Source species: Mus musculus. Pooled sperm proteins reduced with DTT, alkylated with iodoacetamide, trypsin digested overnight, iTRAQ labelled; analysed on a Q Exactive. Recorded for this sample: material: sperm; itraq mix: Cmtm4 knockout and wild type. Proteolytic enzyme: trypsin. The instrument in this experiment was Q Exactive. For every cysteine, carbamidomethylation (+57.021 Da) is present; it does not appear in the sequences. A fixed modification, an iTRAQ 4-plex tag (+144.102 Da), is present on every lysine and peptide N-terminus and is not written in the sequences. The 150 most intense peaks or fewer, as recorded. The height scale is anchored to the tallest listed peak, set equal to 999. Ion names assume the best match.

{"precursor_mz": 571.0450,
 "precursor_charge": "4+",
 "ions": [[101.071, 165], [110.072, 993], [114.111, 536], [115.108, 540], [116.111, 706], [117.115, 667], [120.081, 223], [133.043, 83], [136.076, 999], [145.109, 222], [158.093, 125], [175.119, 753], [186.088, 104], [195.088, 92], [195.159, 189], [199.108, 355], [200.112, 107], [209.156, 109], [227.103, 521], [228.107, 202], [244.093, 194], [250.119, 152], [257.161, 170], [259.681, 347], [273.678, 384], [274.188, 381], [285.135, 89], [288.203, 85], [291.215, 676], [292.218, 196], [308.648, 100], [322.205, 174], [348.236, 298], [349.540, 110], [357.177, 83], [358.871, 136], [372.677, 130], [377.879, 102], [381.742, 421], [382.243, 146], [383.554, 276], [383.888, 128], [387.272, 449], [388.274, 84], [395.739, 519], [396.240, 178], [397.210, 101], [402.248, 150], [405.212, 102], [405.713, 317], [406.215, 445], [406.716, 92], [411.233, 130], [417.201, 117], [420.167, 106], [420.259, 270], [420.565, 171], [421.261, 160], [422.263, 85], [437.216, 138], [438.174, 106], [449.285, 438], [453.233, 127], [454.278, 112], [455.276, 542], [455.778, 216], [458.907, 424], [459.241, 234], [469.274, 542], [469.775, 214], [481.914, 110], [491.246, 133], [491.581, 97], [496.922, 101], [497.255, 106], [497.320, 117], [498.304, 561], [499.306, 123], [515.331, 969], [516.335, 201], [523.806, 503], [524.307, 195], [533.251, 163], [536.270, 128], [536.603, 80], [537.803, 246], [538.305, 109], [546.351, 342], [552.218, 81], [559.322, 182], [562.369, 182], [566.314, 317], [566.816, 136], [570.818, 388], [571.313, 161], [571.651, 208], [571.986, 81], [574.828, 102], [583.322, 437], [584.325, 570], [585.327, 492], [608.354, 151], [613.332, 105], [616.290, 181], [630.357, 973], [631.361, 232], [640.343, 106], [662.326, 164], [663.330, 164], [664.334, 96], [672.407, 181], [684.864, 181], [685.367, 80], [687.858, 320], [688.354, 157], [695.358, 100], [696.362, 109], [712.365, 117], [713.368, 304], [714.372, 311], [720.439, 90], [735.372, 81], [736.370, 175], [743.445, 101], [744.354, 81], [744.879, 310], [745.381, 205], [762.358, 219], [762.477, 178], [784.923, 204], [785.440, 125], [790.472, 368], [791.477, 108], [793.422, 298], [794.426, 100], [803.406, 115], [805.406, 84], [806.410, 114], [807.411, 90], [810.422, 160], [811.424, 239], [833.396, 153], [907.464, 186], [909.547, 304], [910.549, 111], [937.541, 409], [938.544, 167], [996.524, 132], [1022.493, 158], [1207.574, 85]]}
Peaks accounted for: {"175.119": "y1 +R", "274.188": "y2 +V", "387.272": "y3 +L", "515.331": "y4 +Q", "630.357": "y5 +D", "793.422": "y6 +Y", "397.210": "y6(2+)", "907.464": "y7 +N", "1022.493": "y8 +D", "1207.574": "y10 +GQ", "209.156": "b1(2+) +K", "546.351": "b2 +E", "273.678": "b2(2+)", "322.205": "b3(2+) +P", "790.472": "b4 +F", "395.739": "b4(2+)", "937.541": "b5 +F", "469.274": "b5(2+)", "537.803": "b6(2+) +H", "358.871": "b6(3+)", "566.314": "b7(2+) +G", "377.879": "b7(3+)", "420.565": "b8(3+) +Q", "687.858": "b9(2+) +D", "458.907": "b9(3+)", "744.879": "b10(2+) +N", "496.922": "b10(3+)", "158.093": "y1-17", "257.161": "y2-17", "497.320": "y4-18", "498.304": "y4-17", "613.332": "y5-17", "736.370": "b10-17(2+)", "762.477": "a4", "909.547": "a5", "186.088": "int GQ", "195.088": "int HG", "199.108": "int EP-28", "227.103": "int EP", "244.093": "int QD", "285.135": "int FH", "357.177": "int DQL", "438.174": "int HGQD", "101.071": "immonium Q", "110.072": "immonium H", "120.081": "immonium F", "136.076": "immonium Y", "145.109": "tag ion", "114.111": "reporter", "115.108": "reporter", "116.111": "reporter", "117.115": "reporter", "200.112": "int EP-28 M+1", "228.107": "int EP M+1", "388.274": "y3 M+1", "396.240": "b4(2+) M+1", "459.241": "b9(3+) M+1", "469.775": "b5(2+) M+1", "497.255": "b10(3+) M+1", "499.306": "y4-17 M+1", "516.335": "y4 M+1", "538.305": "b6(2+) M+1", "566.816": "b7(2+) M+1", "631.361": "y5 M+1", "688.354": "b9(2+) M+1", "745.381": "b10(2+) M+1", "791.477": "b4 M+1", "794.426": "y6 M+1", "910.549": "a5 M+1", "938.544": "b5 M+1"}
Ranked matches:
1) KEPFFHGQDNYDQLVR (very high)
Formula: C98[13C]6H153N27[15N]2O29 | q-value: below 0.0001 | From protein: Casein kinase II subunit alpha' (Csnk2a2, O54833) | Organism: Mus musculus | Precursor neutral mass: 2280.151 Da